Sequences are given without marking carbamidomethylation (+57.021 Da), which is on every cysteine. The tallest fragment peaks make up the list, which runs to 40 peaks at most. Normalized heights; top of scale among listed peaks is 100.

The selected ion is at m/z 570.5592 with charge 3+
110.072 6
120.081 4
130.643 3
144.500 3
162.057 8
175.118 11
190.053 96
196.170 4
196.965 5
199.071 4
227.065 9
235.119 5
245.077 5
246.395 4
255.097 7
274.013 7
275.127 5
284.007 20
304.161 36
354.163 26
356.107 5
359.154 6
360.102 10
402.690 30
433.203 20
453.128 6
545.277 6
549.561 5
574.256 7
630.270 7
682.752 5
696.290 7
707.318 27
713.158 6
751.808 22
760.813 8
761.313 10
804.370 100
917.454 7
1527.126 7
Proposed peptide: [+42.0106]-M[+15.9949]EDEDDLPHHEER
Conf.: very strong
Competing matches: none in contention
PTMs: acetylation on the N-terminus and oxidation on M1
Formula: C68H100N20O30S
Bond coverage: 9 of 12
Protein match: Phosphatidylinositol 3-kinase regulatory subunit beta (PIK3R2, O00459)
Measured neutral mass: 1708.656 Da
Order not shown by the fragments: D3-E4
Fragment assignments:
mz,ion
175.12,y(1)
304.16,y(2)
433.20,y(3)
707.32,y(5)
354.16,y(5)++
804.37,y(6)
402.69,y(6)++
917.45,y(7)
574.26,y(9)++
696.29,y(11)++
760.81,y(12)++
190.05,b(1)
630.27,y(10)-NH3++
751.81,y(12)-H2O++
255.10,b(2)-CH4SO
162.06,a(1)
227.07,internal-ED-H2O
235.12,internal-PH
245.08,internal-ED
360.10,internal-DED
110.07,imm H
761.31,y(12)++ 13C

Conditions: Material from Homo sapiens was analysed. Peptides were fragmented with HCD.